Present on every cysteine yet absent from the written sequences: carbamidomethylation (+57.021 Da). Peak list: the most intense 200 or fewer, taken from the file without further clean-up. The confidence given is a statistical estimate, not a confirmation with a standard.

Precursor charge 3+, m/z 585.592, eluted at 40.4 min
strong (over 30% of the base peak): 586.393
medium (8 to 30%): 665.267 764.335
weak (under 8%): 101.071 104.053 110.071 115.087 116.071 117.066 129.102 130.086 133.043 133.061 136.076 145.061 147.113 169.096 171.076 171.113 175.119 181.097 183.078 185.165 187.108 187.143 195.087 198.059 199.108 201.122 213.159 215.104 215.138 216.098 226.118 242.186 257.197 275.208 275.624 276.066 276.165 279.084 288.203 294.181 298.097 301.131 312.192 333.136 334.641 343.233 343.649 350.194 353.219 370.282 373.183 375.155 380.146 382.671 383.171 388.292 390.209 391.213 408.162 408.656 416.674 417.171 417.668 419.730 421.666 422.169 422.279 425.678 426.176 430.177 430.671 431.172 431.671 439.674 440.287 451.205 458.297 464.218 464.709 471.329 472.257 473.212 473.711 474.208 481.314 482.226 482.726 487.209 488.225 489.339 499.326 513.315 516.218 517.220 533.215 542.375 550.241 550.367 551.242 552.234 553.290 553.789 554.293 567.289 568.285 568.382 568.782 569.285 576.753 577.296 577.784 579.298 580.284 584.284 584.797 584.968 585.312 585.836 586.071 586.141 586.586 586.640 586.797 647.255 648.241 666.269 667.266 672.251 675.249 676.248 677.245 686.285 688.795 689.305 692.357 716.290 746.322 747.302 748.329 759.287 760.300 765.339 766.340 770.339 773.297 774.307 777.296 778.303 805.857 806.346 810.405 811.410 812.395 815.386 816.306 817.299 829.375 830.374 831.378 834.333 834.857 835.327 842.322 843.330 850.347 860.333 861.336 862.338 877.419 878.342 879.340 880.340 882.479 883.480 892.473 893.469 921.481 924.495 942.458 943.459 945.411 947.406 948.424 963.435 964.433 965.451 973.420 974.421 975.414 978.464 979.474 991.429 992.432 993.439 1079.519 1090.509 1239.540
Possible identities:
  SGAYHCTTIVDCNTR, almost certain, 99%
PTMs: only the fixed ones; Theoretical neutral mass: 1753.7512 Da; Share of listed intensity explained: 31%; Cleavages seen: 12 of 14; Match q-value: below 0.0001; Order taken from the database: S1-G2, Y4-H5
Marked peaks: 665.267 (y5), 764.335 (y6), 550.241 (y4), 860.333 (b8-18), 878.342 (b8), 765.339 (y6 M+1), 666.269 (y5 M+1), 877.419 (y7), 973.420 (b9-18), 991.429 (b9), 430.671 (b8-18^2+), 861.336 (b8-18 M+1), 879.340 (b8 M+1), 145.061 (b2), 390.209 (y3), 110.071 (H immonium), 551.242 (y4 M+1), 974.421 (b9-18 M+1), 992.432 (b9 M+1), 175.119 (y1), 136.076 (Y immonium), 777.296 (b7), 676.248 (b6), 516.218 (b5), 766.340 (y6 M+2), 382.671 (y6^2+), 431.172 (b8-18^2+ M+1), 117.066 (a2), 185.165 (int. IV-28), 648.241 (y5-17), 216.098 (b3), 215.104 (int. VD), 963.435 (a9), 862.338 (b8-18 M+2), 187.143 (int. TI-28), 276.165 (y2), 978.464 (y8), 759.287 (b7-18), 439.674 (b8^2+), 380.146 (b7-18^2+), 880.340 (b8 M+2), 333.136 (y5^2+), 850.347 (a8), 778.303 (b7 M+1), 747.302 (y6-17), 746.322 (y6-18), 488.225 (a5), 647.255 (y5-18), 533.215 (y4-17), 133.043 (C(cam) immonium), 187.108 (int. VD-28), 1239.540 (y10), 275.624 (y4^2+), 993.439 (b9 M+2), 383.171 (y6^2+ M+1), 276.066 (int. DC), 373.183 (y3-17), 301.131 (int. YH), 213.159 (int. IV), 487.209 (b9-18^2+), 964.433 (a9 M+1), 431.671 (b8-18^2+ M+2), 298.097 (int. HC), 677.245 (b6 M+1), 805.857 (y13^2+), 517.220 (b5 M+1), 215.138 (int. TI), 979.474 (y8 M+1), 1079.519 (y9), 770.339 (y12^2+), 1090.509 (b10), 391.213 (y3 M+1)

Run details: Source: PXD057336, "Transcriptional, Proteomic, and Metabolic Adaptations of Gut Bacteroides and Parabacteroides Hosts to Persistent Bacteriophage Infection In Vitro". The digestion used trypsin. The peptide ions were fragmented by HCD; the mass spectrometer was Orbitrap Exploris 480.